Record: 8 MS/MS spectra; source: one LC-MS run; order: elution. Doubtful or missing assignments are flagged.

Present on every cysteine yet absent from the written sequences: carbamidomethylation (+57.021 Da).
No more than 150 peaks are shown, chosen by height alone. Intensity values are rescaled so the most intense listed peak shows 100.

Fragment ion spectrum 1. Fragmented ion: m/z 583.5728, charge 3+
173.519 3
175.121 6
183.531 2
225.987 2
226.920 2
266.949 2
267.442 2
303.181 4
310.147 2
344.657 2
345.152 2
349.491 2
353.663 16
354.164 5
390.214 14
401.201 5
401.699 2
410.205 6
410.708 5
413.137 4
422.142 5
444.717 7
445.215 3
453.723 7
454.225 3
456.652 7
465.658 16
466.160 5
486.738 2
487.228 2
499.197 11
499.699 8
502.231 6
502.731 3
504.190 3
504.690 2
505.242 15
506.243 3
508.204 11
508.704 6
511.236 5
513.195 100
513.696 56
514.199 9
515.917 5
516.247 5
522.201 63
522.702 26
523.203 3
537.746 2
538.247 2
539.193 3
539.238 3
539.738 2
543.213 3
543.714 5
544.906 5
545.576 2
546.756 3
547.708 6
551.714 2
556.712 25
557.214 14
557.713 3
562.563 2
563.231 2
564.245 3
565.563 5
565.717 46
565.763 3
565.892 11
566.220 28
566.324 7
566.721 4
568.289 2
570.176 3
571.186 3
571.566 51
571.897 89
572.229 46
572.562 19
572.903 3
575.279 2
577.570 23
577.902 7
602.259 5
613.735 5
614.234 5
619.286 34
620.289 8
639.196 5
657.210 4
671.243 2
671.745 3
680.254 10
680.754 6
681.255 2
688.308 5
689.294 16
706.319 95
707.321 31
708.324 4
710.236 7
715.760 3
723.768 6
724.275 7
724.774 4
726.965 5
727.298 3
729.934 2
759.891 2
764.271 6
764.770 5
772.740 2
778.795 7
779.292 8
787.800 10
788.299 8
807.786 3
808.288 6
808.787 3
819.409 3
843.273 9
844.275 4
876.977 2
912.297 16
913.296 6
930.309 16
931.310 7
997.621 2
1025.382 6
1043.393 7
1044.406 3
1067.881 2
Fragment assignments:
175.121 y1 +R
303.181 y2 +Q
390.214 y3 +S
505.242 y4 +D
619.286 y5 +N
310.147 y5²⁺
706.319 y6 +S
353.663 y6²⁺
819.409 y7 +L
410.205 y7²⁺
453.723 y8²⁺ +S
511.236 y9²⁺ +D
546.756 y10²⁺ +A
570.176 b5
657.210 b6 +S
843.273 b8 +AD
422.142 b8²⁺
930.309 b9 +S
465.658 b9²⁺
1043.393 b10 +L
522.201 b10²⁺
565.717 b11²⁺ +S
680.254 b13²⁺ +ND
723.768 b14²⁺ +S
787.800 b15²⁺ +Q
487.228 y4-H2O
602.259 y5-NH3
688.308 y6-H2O
689.294 y6-NH3
344.657 y6-H2O²⁺
345.152 y6-NH3²⁺
401.201 y7-H2O²⁺
444.717 y8-H2O²⁺
502.231 y9-H2O²⁺
537.746 y10-H2O²⁺
538.247 y10-NH3²⁺
639.196 b6-H2O
710.236 b7-H2O
413.137 b8-H2O²⁺
912.297 b9-H2O
456.652 b9-H2O²⁺
1025.382 b10-H2O
513.195 b10-H2O²⁺
556.712 b11-H2O²⁺
613.735 b12-H2O²⁺
671.243 b13-H2O²⁺
671.745 b13-NH3²⁺
778.795 b15-H2O²⁺
779.292 b15-NH3²⁺
577.570 precursor-H2O³⁺
354.164 y6²⁺ M+1
401.699 y7-H2O²⁺ M+1
410.708 y7²⁺ M+1
445.215 y8-H2O²⁺ M+1
454.225 y8²⁺ M+1
466.160 b9²⁺ M+1
502.731 y9-H2O²⁺ M+1
506.243 y4 M+1
513.696 b10-H2O²⁺ M+1
514.199 b10-H2O²⁺ M+2
522.702 b10²⁺ M+1
523.203 b10²⁺ M+2
557.214 b11-H2O²⁺ M+1
557.713 b11-H2O²⁺ M+2
566.220 b11²⁺ M+1
566.721 b11²⁺ M+2
577.902 precursor-H2O³⁺ M+1
614.234 b12-H2O²⁺ M+1
620.289 y5 M+1
680.754 b13²⁺ M+1
681.255 b13²⁺ M+2
707.321 y6 M+1
708.324 y6 M+2
724.275 b14²⁺ M+1
724.774 b14²⁺ M+2
788.299 b15²⁺ M+1
844.275 b8 M+1
913.296 b9-H2O M+1
931.310 b9 M+1
Assignment: (pyro)-QHS(ph)PGSADSLSNDSQR, 98%
Explained intensity: 71% | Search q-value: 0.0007

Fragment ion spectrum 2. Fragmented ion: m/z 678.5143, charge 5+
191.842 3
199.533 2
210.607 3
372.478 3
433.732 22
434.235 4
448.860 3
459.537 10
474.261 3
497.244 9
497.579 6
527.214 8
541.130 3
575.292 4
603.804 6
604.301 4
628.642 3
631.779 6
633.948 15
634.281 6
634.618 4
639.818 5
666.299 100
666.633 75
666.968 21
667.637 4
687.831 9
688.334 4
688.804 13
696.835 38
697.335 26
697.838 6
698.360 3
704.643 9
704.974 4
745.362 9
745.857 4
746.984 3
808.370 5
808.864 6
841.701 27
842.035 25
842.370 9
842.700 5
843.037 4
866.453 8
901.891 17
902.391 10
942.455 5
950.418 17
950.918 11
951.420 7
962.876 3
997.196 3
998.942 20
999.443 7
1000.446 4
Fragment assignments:
688.804 y13²⁺
459.537 y13³⁺
901.891 y17²⁺
950.418 y18²⁺ +P
633.948 y18³⁺
998.942 y19²⁺ +P
666.299 y19³⁺
704.643 y20³⁺ +D
841.701 y25³⁺
698.360 b7
866.453 b9 +PA
433.732 b9²⁺
575.292 b12²⁺ +PAD
603.804 b13²⁺ +G
696.835 b15²⁺ +AD
745.362 b16²⁺ +P
942.455 b20²⁺
639.818 y13-H3PO4²⁺
687.831 b15-H2O²⁺
527.214 PADGAD internal
434.235 b9²⁺ M+1
604.301 b13²⁺ M+1
634.281 y18³⁺ M+1
634.618 y18³⁺ M+2
666.633 y19³⁺ M+1
666.968 y19³⁺ M+2
688.334 b15-H2O²⁺ M+1
697.335 b15²⁺ M+1
697.838 b15²⁺ M+2
704.974 y20³⁺ M+1
842.035 y25³⁺ M+1
842.370 y25³⁺ M+2
842.700 y25³⁺ M+3
902.391 y17²⁺ M+1
950.918 y18²⁺ M+1
951.420 y18²⁺ M+2
999.443 y19²⁺ M+1
Assignment: ASASRPQPAPADGADPPPAEEPEARPDGEGS(ph)PGK, 90%
Explained intensity: 88% | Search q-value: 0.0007

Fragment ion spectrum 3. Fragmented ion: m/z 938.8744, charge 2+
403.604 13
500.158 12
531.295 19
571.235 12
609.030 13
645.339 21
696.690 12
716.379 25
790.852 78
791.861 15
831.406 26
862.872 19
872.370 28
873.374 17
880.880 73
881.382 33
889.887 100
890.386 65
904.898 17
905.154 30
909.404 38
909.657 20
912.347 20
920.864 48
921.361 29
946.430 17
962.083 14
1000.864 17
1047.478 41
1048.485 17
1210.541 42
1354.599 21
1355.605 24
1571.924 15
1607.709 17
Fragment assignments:
531.295 y4
645.339 y5 +N
716.379 y6 +A
831.406 y7 +D
946.430 y8 +D
1047.478 y9 +T
1210.541 y10 +Y
1354.599 y12 +GS
790.852 y14²⁺ +PE
889.887 precursor-H3PO4²⁺
890.386 precursor-H3PO4²⁺ M+1
1048.485 y9 M+1
1355.605 y12 M+1
Assignment: ES(ph)PEGSYTDDANQEVR, 99%
Explained intensity: 49% | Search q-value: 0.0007

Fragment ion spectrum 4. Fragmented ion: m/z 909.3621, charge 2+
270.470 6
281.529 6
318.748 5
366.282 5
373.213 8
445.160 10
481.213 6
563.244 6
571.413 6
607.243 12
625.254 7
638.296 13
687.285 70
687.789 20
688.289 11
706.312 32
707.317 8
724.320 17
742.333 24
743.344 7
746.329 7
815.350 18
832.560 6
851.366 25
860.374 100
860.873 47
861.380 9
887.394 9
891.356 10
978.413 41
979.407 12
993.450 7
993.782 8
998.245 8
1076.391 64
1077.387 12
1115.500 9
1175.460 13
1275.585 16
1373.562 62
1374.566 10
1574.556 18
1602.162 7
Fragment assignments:
373.213 y3 +EPK
746.329 y6 +DEE
1076.391 y8 +YS(ph)
1175.460 y9 +V
1373.562 y11 +PT
687.285 y11²⁺
445.160 b4
742.333 b7 +PTV
1574.556 b13
815.350 y7-H3PO4
978.413 y8-H3PO4
1275.585 y11-H3PO4
638.296 y11-H3PO4²⁺
625.254 b6-H2O
724.320 b7-H2O
887.394 b8-H2O
860.374 precursor-H3PO4²⁺
687.789 y11²⁺ M+1
688.289 y11²⁺ M+2
860.873 precursor-H3PO4²⁺ M+1
861.380 precursor-H3PO4²⁺ M+2
1077.387 y8 M+1
1374.566 y11 M+1
Assignment: EGEEPTVYS(ph)DEEEPK, 99%
Explained intensity: 76%

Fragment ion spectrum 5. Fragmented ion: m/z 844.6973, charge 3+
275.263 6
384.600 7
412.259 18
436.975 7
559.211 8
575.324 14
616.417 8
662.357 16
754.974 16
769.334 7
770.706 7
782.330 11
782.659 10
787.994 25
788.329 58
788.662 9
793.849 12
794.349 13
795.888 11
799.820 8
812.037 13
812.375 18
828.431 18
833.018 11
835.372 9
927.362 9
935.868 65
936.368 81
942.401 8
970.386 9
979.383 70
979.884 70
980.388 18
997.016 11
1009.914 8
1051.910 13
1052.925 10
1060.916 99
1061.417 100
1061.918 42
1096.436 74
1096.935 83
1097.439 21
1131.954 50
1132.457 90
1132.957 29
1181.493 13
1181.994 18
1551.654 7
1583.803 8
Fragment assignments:
935.868 y16²⁺
979.383 y17²⁺ +S
1060.916 y18²⁺ +Y
1096.436 y19²⁺ +A
1131.954 y20²⁺ +A
754.974 y20³⁺
1181.493 y21²⁺ +V
787.994 y21³⁺
412.259 b5
575.324 b6 +Y
662.357 b7 +S
793.849 y14-H3PO4²⁺
927.362 y16-NH3²⁺
970.386 y17-H2O²⁺
1051.910 y18-H2O²⁺
812.037 precursor-H3PO4³⁺
788.329 y21³⁺ M+1
788.662 y21³⁺ M+2
794.349 y14-H3PO4²⁺ M+1
812.375 precursor-H3PO4³⁺ M+1
936.368 y16²⁺ M+1
979.884 y17²⁺ M+1
980.388 y17²⁺ M+2
1061.417 y18²⁺ M+1
1061.918 y18²⁺ M+2
1096.935 y19²⁺ M+1
1097.439 y19²⁺ M+2
1132.457 y20²⁺ M+1
1132.957 y20²⁺ M+2
1181.994 y21²⁺ M+1
Assignment: GLVAAYSGES(ph)DSEEEQERGGPER, 55%; alternatively GLVAAYSGESDS(ph)EEEQERGGPER, 35%
Too few site-determining ions to place the modification firmly.

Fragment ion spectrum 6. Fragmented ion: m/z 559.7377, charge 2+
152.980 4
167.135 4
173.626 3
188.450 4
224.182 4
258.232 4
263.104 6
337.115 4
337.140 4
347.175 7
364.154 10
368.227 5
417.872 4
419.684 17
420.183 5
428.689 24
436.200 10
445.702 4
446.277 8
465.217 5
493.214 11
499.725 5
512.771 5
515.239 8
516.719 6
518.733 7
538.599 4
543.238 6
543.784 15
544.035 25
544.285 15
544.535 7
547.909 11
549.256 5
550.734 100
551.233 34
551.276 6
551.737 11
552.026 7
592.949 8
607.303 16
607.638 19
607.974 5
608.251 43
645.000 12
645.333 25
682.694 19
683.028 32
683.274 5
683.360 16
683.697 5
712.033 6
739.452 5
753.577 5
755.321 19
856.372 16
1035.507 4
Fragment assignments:
436.200 y4
608.251 y6 +GD
755.321 y7 +F
856.372 y8 +T
428.689 y8²⁺
263.104 b2 +FD
364.154 b3 +T
683.274 b6 +FGD
419.684 y8-H2O²⁺
493.214 b4-H2O
550.734 precursor-H2O²⁺
420.183 y8-H2O²⁺ M+1
551.233 precursor-H2O²⁺ M+1
551.737 precursor-H2O²⁺ M+2
Assignment: FDTFGDGM(ox)GR, 90%
Explained intensity: 46% | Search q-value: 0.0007

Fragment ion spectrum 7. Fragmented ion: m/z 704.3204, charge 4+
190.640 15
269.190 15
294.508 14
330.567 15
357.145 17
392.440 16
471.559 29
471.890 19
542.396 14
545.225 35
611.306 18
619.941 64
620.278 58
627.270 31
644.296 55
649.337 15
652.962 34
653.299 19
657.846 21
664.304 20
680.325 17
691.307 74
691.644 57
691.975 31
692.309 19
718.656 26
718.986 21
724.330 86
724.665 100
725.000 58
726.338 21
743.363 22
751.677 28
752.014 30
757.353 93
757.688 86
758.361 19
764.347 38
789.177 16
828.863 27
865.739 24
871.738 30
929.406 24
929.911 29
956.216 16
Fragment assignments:
471.559 y13³⁺
764.347 y14²⁺ +D
828.863 y15²⁺ +E
929.406 y17²⁺ +SN
619.941 y17³⁺
652.962 y18³⁺ +V
691.307 y19³⁺ +D
724.330 y20³⁺ +V
757.353 y21³⁺ +V
545.225 b5
644.296 b6 +V
743.363 b7 +V
657.846 y13-H3PO4²⁺
627.270 b6-NH3
726.338 b7-NH3
471.890 y13³⁺ M+1
620.278 y17³⁺ M+1
653.299 y18³⁺ M+1
691.644 y19³⁺ M+1
691.975 y19³⁺ M+2
692.309 y19³⁺ M+3
724.665 y20³⁺ M+1
725.000 y20³⁺ M+2
757.688 y21³⁺ M+1
929.911 y17²⁺ M+1
Assignment: SDDNLVVDVSNEDPSSPRGS(ph)PAHSPR, 25%; alternatively SDDNLVVDVSNEDPSS(ph)PRGSPAHSPR, 25%; alternatively SDDNLVVDVSNEDPSSPRGSPAHS(ph)PR, 20%; alternatively SDDNLVVDVSNEDPS(ph)SPRGSPAHSPR, 15%
Too few site-determining ions to place the modification firmly.

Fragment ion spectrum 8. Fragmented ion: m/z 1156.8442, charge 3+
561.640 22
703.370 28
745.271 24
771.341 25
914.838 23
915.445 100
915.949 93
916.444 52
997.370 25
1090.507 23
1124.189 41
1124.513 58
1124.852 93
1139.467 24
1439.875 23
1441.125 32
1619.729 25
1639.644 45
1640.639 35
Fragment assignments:
703.370 y7
1619.729 y15
915.445 y17²⁺ +PI
1639.644 b16
771.341 b16-H3PO4²⁺
1139.467 b22-H2O²⁺
1124.189 precursor-H3PO4³⁺
915.949 y17²⁺ M+1
916.444 y17²⁺ M+2
1640.639 b16 M+1
Assignment: LDDAHS(ph)LGSGAGEGYEPISDDELDEILAGDAEK, 20%; alternatively LDDAHSLGS(ph)GAGEGYEPISDDELDEILAGDAEK, 20%; alternatively LDDAHSLGSGAGEGY(ph)EPISDDELDEILAGDAEK, 15%
Too few site-determining ions to place the modification firmly.

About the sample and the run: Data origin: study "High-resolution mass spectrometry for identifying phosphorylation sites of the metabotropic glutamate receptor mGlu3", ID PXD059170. The sample was sourced from Homo sapiens. The study determined cryo-EM structures of the metabotropic glutamate receptor mGlu3 bound to beta-arrestin 1 and used mass spectrometry to confirm the receptor phosphorylation sites introduced by GRK2. A single purified mGlu3-beta-arrestin1-scFv30 complex from co-transfected HEK293F cells was digested, phosphopeptide-enriched and analysed. Purified complex denatured in urea, reduced, alkylated, Trypsin/Lys-C digested (EasyPep kit), Fe-NTA phosphopeptide enrichment; nanoLC C18 reverse phase on Orbitrap Fusion, CID fragmentation, data-dependent acquisition. Conditions of this sample: strain: HEK293F; material: purified mGlu3-beta-arrestin1-scFv30 protein complex; genotype: co-expression of FLAG-mGlu3, beta-arrestin1-scFv30 and GRK2; medium: SMM293-TII expression medium; time: 48 h post-transfection; extract: Fe-NTA phosphopeptide enrichment of tryptic digest. Digestion enzyme: trypsin. Recorded with CID fragmentation (instrument: Orbitrap Fusion).